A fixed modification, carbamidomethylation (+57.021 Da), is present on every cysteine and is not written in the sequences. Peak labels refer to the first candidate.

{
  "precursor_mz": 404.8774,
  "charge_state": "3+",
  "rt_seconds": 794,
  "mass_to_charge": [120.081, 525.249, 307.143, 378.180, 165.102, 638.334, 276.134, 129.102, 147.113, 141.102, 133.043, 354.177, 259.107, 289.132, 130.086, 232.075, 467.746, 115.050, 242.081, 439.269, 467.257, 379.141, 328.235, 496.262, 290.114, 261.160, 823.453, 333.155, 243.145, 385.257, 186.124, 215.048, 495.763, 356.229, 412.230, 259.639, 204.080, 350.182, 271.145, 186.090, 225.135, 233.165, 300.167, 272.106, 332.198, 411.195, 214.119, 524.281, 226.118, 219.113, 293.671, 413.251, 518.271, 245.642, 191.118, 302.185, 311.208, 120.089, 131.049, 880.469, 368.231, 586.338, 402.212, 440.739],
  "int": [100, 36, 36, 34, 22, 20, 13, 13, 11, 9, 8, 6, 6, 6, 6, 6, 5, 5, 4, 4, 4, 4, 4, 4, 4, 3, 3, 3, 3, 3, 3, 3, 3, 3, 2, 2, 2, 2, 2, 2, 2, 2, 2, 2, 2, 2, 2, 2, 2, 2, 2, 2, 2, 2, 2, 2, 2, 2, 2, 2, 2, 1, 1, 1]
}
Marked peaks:
y1	147.113
y2	307.143
y3	378.180
y4	525.249
y5	638.334
y6	880.469
y6^2+	440.739
b2	276.134
b3	333.155
y1-H2O	129.102
y1-NH3	130.086
y2-H2O	289.132
y2-NH3	290.114
b2-NH3	259.107
internal FA-CO	191.118
internal AC-CO	204.080
internal FA	219.113
internal AC	232.075
internal LF-CO	233.165
internal LF	261.160
internal GK[GG]	300.167
internal K[GG]L-CO	328.235
internal LFA	332.198
internal K[GG]L	356.229
internal FAC	379.141
internal GK[GG]L	413.251
immonium F	120.081
immonium C(cam)	133.043
Sequence: FQGK[GG]LFACK (prob. 0.99)
Modifications: a diglycine remnant of ubiquitin on K4
Molecular formula: C55H85N15O14S
Organism: Mus musculus
Order not shown by the fragments: F1-Q2

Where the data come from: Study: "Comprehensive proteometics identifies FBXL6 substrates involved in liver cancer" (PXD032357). Taxon: Mus musculus. The sample: material: liver tissue; health: tumour-adjacent tissue. Digestion enzyme: trypsin. Measured on Orbitrap Fusion (HCD).